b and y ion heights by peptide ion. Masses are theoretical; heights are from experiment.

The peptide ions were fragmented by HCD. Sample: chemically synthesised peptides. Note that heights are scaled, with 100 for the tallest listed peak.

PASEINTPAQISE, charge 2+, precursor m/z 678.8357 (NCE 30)
148.060 37 y1
169.097 11 b2
235.092 100 y2
256.129 6 b3
348.177 14 y3
385.172 26 b4
476.235 4 y4
498.256 23 b5
612.299 20 b6
644.325 41 y6
713.346 48 b7
745.373 6 y7
810.399 2 b8
859.416 2 y8
881.436 16 b9
1009.495 41 b10
1122.579 10 b11

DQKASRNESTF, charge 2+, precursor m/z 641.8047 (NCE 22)
166.086 3 y1
244.093 14 b2
267.134 7 y2
354.166 4 y3
372.188 5 b3
443.225 7 b4
465.225 6 b8++
508.741 12 b9++
520.262 28 y9++
530.257 1 b5
559.265 48 b10++
584.291 100 y10++
597.251 1 y5
686.358 2 b6
753.353 2 y6
800.401 1 b7
840.385 11 y7
911.422 22 y8
929.444 4 b8
1016.476 3 b9
1039.517 7 y9

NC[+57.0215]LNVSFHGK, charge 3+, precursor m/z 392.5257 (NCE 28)
147.113 13 y1
171.100 2 y3++
204.134 18 y2
244.634 7 y4++
275.081 27 b2
288.150 22 y5++
337.685 13 y6++
341.193 35 y3
388.165 16 b3
394.706 32 y7++
451.248 14 y8++
488.262 29 y4
502.208 13 b4
531.263 6 y9++
575.294 100 y5
601.276 5 b5
674.362 30 y6
788.405 30 y7
901.489 2 y8

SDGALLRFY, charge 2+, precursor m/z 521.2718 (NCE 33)
182.081 27 y1
203.066 44 b2
260.088 49 b3
329.150 12 y2
331.125 19 b4
485.251 29 y3
598.335 93 y4
711.419 96 y5
713.394 8 b7
782.456 17 y6
839.477 100 y7
954.504 9 y8

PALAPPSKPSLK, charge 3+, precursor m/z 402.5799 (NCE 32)
147.113 19 y1
169.097 51 b2
222.644 3 y4++
260.197 10 y2
282.181 43 b3
347.229 10 y3
353.218 59 b4
378.734 26 y7++
427.261 100 y8++
444.282 75 y4
450.271 20 b5
462.779 5 y9++
554.840 2 y11++
572.377 8 y5
634.356 2 b7
659.409 21 y6
756.461 69 y7
853.514 34 y8
924.551 7 y9

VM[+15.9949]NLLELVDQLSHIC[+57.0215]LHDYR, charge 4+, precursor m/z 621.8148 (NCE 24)
247.111 32 b2
338.182 32 y2
361.154 14 b3
474.238 23 b4
519.581 18 y12+++
552.603 18 y13+++
557.267 5 y8++
587.322 9 b5
590.298 18 y14+++
600.783 32 y9++
633.312 18 y15+++
657.325 23 y10++
671.007 45 y16+++
708.702 14 y17+++
716.365 41 b6
721.354 18 y11++
746.716 64 y18+++
778.867 100 y12++
795.728 23 y19+++
828.402 45 y13++
829.449 14 b7
884.944 27 y14++
949.465 27 y15++
1006.007 27 y16++

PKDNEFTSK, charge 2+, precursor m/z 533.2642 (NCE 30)
147.113 26 y1
226.155 29 b2
234.145 21 y2
335.193 15 y3
341.182 6 b3
482.261 12 y4
484.738 47 y8++
584.267 3 b5
611.304 6 y5
725.346 18 y6
731.336 6 b6
832.384 9 b7
840.373 100 y7
919.416 9 b8
968.468 35 y8